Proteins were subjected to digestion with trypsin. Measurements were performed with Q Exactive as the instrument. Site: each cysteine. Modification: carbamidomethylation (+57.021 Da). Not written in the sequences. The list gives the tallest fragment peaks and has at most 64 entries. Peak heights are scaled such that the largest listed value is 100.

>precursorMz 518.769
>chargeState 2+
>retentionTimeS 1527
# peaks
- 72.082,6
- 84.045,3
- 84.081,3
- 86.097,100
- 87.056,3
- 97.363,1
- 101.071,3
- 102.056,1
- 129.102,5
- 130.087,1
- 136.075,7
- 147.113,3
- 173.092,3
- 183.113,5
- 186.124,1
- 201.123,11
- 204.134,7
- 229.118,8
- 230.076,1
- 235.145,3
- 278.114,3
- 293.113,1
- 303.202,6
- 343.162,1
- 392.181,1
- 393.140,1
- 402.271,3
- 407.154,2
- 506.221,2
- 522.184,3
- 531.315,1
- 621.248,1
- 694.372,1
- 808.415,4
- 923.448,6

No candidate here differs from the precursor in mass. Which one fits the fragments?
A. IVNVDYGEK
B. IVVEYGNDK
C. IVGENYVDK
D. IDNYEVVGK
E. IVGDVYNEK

D
Counting the matched b and y ions gives 2 for A, 2 for B, 2 for C, 11 for D and 2 for E.

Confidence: 99%
Ion assignments:
mz,ion
86.097,Imm-L/I
201.123,a2
229.118,b2
204.134,y2
136.075,Imm-Y
303.202,y3
923.448,y8
72.082,Imm-V
129.102,y1-H2O
808.415,y7
147.113,y1
87.056,Imm-N
278.114,internal-NY
522.184,internal-DNYE
402.271,y4
84.081,Imm-K-NH3
84.045,Imm-E-H2O
506.221,b4
407.154,internal-NYE
343.162,b3
392.181,internal-YEV
531.315,y5
230.076,internal-DN
694.372,y6
393.140,internal-DNY
293.113,internal-YE
102.056,Imm-E
186.124,y2-H2O
130.087,y1-NH3